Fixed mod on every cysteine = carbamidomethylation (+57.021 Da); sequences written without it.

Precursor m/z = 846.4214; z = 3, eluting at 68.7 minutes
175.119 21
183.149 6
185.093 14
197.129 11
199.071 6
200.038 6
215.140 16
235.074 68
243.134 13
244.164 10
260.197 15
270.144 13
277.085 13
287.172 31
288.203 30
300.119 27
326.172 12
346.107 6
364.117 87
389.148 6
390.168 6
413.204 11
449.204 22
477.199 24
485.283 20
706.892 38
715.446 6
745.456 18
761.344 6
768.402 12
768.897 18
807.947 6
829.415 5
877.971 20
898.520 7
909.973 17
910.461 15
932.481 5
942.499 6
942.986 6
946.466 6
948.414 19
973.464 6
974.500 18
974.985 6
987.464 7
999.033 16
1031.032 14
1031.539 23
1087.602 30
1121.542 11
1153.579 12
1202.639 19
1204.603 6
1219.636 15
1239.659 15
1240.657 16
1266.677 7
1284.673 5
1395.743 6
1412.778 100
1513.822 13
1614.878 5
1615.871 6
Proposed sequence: SM[+15.9949]EILEGM[+15.9949]TTPLDLNDRESLLK - 0.99
Elemental formula: C106H181N27O40S2 | Theoretical neutral mass: 2536.2401 Da | Intensity explained: 64% | Backbone bonds with an ion: 12 of 21 | From protein: T-complex protein 1 subunit delta (DPMN_101754, A0A9D4LKH8) | Location: 240-261 | Species: Dreissena polymorpha | Observed mass: 2536.242 Da
Identified fragments:
| m/z | ion |
|---|---|
| 215.14 | int EI-CO |
| 235.07 | b2 |
| 243.13 | int EI |
| 260.20 | y2 |
| 277.09 | int M[+15.9949]E |
| 300.12 | b3-CH4SO |
| 326.17 | int PLD |
| 346.11 | b3-H2O |
| 364.12 | b3 |
| 390.17 | int M[+15.9949]EI |
| 413.20 | b4-CH4SO |
| 449.20 | a4 |
| 477.20 | b4 |
| 706.89 | y12^2 |
| 745.46 | y6 |
| 768.40 | y20^3 |
| 807.95 | y14^2 |
| 877.97 | y16-CH4SO^2 |
| 909.97 | y16^2 |
| 974.50 | y17^2 |
| 999.03 | y18-CH4SO^2 |
| 1031.03 | y18^2 |
| 1031.54 | y18^2 13C |
| 1087.60 | y9 |
| 1202.64 | y10 |
| 1395.74 | y12-NH3 |
| 1412.78 | y12 |
| 1513.82 | y13 |
| 1614.88 | y14 |
| 1615.87 | y14 13C |

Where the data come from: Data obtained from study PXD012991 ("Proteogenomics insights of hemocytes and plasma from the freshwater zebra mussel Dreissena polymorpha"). The biological material was derived from Dreissena polymorpha. Digestion of the proteins employed trypsin. The instrument was Q Exactive.